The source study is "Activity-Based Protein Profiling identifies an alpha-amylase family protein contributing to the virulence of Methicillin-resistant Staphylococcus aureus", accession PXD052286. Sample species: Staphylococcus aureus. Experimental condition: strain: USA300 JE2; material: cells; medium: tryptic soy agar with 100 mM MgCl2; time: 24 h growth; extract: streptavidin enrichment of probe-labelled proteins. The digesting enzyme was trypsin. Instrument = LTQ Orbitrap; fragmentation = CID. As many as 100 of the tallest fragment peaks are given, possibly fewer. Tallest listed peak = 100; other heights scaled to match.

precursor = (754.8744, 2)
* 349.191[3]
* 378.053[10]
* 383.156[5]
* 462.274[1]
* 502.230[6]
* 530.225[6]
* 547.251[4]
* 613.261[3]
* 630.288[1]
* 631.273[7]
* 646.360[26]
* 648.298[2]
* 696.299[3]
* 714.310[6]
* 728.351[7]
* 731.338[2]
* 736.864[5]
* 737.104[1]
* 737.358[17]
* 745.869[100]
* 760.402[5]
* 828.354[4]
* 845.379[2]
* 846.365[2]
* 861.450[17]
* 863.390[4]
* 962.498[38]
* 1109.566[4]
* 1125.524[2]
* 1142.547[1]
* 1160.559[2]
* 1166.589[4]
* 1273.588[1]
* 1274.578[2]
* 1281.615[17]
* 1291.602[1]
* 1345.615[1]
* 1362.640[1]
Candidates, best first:
1. QVDGFTTNPSLMAK, 0.99
Mods: none | Theoretical neutral mass: 1507.7341 Da | Mass error: +0.1 ppm | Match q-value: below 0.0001
Peak labels:
349.19  y3
383.16  b4-NH3
462.27  y4
530.23  b5-NH3
547.25  b5
630.29  b6-H2O
631.27  b6-NH3
646.36  y6
648.30  b6
731.34  b7-H2O
745.87  prec-H2O²⁺
760.40  y7
845.38  b8-H2O
846.37  b8-NH3
861.45  y8
863.39  b8
962.50  y9
1109.57  y10
1142.55  b11-H2O
1160.56  b11
1166.59  y11
1273.59  b12-H2O
1274.58  b12-NH3
1281.62  y12
1291.60  b12
1345.62  b13-NH3
1362.64  b13